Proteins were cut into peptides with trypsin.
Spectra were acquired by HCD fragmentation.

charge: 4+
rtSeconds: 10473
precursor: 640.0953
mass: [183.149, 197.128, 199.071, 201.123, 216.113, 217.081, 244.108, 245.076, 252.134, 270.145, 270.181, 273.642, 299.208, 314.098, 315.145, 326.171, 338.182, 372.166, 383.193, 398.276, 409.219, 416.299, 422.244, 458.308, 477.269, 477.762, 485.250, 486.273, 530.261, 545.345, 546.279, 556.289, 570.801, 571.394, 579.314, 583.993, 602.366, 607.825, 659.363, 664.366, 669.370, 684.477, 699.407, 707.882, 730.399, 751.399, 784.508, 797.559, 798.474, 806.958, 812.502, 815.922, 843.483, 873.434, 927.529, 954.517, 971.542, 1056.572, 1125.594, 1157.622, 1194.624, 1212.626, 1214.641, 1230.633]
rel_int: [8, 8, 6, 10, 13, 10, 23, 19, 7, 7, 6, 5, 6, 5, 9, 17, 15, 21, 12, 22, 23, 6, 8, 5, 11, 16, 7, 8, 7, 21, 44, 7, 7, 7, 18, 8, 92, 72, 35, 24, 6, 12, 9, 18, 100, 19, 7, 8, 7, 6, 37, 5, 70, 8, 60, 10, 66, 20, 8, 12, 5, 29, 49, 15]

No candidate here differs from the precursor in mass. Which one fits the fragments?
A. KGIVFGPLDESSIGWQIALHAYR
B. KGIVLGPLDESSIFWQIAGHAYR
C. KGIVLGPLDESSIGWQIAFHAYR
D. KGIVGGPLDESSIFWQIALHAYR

A, sequence KGIVFGPLDESSIGWQIALHAYR.

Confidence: 99%
Annotation:
- internal ES-H2O, 199.071
- internal SI, 201.123
- internal GW-CO, 216.113
- internal ES, 217.081
- internal GW, 244.108
- internal DE, 245.076
- internal GIV, 270.181
- y4^2, 273.642
- b3, 299.208
- internal WQ, 315.145
- internal PLD, 326.171
- y2, 338.182
- internal GWQ, 372.166
- internal GPLD, 383.193
- b4, 398.276
- y3, 409.219
- y7^2, 422.244
- y8-NH3^2, 477.762
- internal IGWQ, 485.250
- y8^2, 486.273
- b5, 545.345
- y4, 546.279
- y9-NH3^2, 570.801
- y9^2, 579.314
- b6, 602.366
- y10^2, 607.825
- y5, 659.363
- y11^2, 664.366
- y12^2, 707.882
- y6, 730.399
- y13^2, 751.399
- a8, 784.508
- b8, 812.502
- y14^2, 815.922
- y7, 843.483
- y15^2, 873.434
- b9, 927.529
- y8-NH3, 954.517
- y8, 971.542
- b10, 1056.572
- b11-H2O, 1125.594
- y9, 1157.622
- b12-H2O, 1212.626
- y10, 1214.641
- b12, 1230.633